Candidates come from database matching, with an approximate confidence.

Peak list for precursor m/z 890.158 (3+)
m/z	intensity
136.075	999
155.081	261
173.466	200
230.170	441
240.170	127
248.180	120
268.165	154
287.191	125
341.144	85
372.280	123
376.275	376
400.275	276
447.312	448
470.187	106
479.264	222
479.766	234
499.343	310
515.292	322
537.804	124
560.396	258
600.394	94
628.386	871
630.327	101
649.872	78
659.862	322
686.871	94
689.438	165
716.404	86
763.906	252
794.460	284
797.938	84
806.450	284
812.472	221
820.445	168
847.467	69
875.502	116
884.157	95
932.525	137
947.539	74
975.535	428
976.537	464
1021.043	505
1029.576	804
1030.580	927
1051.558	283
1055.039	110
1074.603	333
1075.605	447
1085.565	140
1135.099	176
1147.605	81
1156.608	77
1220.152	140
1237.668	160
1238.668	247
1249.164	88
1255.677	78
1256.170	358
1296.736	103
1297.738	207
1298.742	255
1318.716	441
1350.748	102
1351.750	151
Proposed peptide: none found
Measured neutral mass: 2667.452 Da

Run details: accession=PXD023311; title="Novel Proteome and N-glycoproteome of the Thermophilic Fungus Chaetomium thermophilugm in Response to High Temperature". Source organism: Thermochaetoides thermophila. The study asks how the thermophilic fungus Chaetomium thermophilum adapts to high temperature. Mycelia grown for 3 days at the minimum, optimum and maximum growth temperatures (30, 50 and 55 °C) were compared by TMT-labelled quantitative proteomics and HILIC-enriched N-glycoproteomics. Sample conditions: strain: CGMCC 3.17990; material: mycelium; medium: CCM medium; time: 3 days growth; temperature: 30, 50 and 55 °C mixed in one TMT set; fraction: 5. Protein cleavage by trypsin. Spectra were acquired by HCD fragmentation; the instrument was Q Exactive Plus.